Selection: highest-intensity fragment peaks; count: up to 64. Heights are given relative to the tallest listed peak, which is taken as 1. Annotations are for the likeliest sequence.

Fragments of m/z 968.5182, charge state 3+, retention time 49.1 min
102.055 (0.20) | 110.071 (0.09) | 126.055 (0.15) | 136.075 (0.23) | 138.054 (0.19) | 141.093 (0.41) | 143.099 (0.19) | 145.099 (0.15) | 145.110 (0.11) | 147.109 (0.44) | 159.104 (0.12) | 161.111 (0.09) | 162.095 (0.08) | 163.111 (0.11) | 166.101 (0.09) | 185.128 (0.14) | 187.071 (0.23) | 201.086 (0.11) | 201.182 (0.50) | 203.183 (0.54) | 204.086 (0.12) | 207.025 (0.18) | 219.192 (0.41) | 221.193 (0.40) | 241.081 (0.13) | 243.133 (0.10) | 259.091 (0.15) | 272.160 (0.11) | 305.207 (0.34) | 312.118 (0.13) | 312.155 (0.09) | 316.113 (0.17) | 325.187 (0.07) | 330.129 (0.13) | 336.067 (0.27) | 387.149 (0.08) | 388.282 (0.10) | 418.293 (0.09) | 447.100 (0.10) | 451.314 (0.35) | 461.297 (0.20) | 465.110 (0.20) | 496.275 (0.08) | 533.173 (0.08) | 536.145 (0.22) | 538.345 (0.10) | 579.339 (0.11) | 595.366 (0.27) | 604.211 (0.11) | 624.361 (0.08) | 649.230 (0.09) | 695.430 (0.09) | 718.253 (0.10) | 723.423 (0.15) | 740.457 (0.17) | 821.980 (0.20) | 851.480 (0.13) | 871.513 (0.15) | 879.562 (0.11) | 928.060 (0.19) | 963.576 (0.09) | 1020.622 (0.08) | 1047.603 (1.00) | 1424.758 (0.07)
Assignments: y1 +K[iTRAQ8plex] at 451.314 | y2 +S at 538.345 | y3 +G at 595.366 | y4 +Q at 723.423 | y5 +Q at 851.480 | y7 +PV at 1047.603 | y8^2+ +K[iTRAQ8plex] at 740.457 | y9^2+ +Y at 821.980 | y10^2+ +V at 871.513 | y11^2+ +L at 928.060 | y12^2+ +A at 963.576 | b2 +C[Methylthio]G at 207.025 | b3 +E at 336.067 | b4 +E at 465.110 | b5 +A at 536.145 | b6 +L at 649.230 | b4-H2O at 447.100 | internal SLA at 272.160 | internal EEA-H2O at 312.118 | internal GEE at 316.113 | internal PVQ at 325.187 | internal EEA at 330.129 | internal GEEA at 387.149 | internal VYK[iTRAQ8plex] at 695.430 | imm(E) at 102.055 | imm(Y) at 136.075 | intact tag at 305.207
First choice: C[Methylthio]GEEALESLALVYK[iTRAQ8plex]PVQQGSK[iTRAQ8plex]
Posterior probability: 99%
Elemental formula: C113[13C]14H211N31[15N]2O39S2
Share of listed intensity explained: 46%
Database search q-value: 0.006
Neutral mass: 2902.533 Da
Order taken from the database: C1-G2, E7-L9, P15-V16

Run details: Taxon: Trichinella pseudospiralis. Conditions of this sample: material: excretory-secretory products of muscle larvae; time: muscle larva stage; isolates mixed: USA, Australia, Russia (2 channels each). The protein sample was treated with trypsin for digestion. Instrument of acquisition: Q Exactive.